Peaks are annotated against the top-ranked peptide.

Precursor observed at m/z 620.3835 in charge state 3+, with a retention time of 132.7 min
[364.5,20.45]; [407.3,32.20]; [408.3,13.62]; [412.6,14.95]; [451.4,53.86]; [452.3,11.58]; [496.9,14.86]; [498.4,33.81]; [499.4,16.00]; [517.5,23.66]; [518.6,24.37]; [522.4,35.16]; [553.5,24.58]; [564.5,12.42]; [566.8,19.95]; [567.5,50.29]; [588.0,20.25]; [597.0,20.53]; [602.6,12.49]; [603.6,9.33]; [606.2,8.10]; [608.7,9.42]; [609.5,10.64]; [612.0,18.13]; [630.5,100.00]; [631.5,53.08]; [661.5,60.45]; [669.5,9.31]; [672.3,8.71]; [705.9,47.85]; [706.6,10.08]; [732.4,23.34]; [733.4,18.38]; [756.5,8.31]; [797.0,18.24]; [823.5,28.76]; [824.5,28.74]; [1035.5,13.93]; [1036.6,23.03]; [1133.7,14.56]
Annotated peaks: 412.6 (y7++), 498.4 (y4), 517.5 (b2), 518.6 (y9++ or b7++), 566.8 (y10++), 567.5 (b8++), 630.5 (b3), 631.5 (b3 iso1), 672.3 (y12++ or b10-H2O++), 823.5 (y7), 1035.5 (y9), 1036.6 (b7), 1133.7 (b8)
Best candidate: (tmtpro)-LVLPPPDPLDLPLR
Assignment confidence: near certain
Mods: a TMTpro tag on the N-terminus
Monoisotopic mass: 1858.1253 Da
Share of listed intensity explained: 42%
Bonds covered: 7 of 13
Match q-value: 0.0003
From protein: Superkiller complex protein 2 (SKIC2, Q15477)

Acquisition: The origin of the sample is Homo sapiens. Sample details: strain: HEK293T; material: cultured cells; extract: AHA-labelled newly synthesized proteins, streptavidin enrichment. Proteins were cut into peptides with trypsin. Fragmentation by CID; spectra measured on Orbitrap Fusion Lumos. Low-resolution MS/MS; allow 0.5 m/z on fragment masses.